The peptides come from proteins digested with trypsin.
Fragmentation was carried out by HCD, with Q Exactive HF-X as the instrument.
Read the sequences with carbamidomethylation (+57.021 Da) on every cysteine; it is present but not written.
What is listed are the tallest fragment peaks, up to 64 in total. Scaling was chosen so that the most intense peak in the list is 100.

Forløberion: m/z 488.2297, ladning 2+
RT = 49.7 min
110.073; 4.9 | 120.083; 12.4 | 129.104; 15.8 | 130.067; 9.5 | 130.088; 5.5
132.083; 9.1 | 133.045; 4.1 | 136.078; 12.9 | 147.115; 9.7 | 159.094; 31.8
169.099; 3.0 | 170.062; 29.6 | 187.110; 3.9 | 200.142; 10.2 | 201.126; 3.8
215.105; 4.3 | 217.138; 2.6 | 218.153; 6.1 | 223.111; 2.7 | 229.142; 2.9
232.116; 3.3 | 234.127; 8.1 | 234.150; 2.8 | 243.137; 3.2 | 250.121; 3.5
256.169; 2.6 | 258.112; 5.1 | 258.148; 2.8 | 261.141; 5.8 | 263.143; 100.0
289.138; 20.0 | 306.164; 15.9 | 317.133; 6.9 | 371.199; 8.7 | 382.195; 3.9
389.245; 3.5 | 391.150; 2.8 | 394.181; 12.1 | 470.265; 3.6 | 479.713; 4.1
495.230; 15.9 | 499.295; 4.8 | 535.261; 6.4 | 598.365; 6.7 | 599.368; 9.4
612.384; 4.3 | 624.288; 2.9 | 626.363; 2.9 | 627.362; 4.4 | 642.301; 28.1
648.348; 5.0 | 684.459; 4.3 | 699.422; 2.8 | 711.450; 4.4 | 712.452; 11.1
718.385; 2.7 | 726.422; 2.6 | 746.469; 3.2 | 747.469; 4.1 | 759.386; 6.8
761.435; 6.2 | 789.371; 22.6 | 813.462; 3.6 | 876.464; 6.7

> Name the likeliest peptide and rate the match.
WFFTCSK
ID confidence: almost certain, 99%

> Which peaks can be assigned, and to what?
imm. W = 159.094; y5 = 642.301; y6 = 789.371; y4 = 495.230; a2 = 306.164; y1-H2O = 129.104; imm. F = 120.083; y3 = 394.181; y1 = 147.115; y1-NH3 = 130.088; precursor-NH3++ = 479.713; imm. C(cam) = 133.045; y5-H2O = 624.288; y2 = 234.150
Probably mixed in: VDLLCLDK (2+, m/z 488.27): b2 = 215.105; y4 = 535.261; y5 = 648.348; y6 = 761.435; y7 = 876.464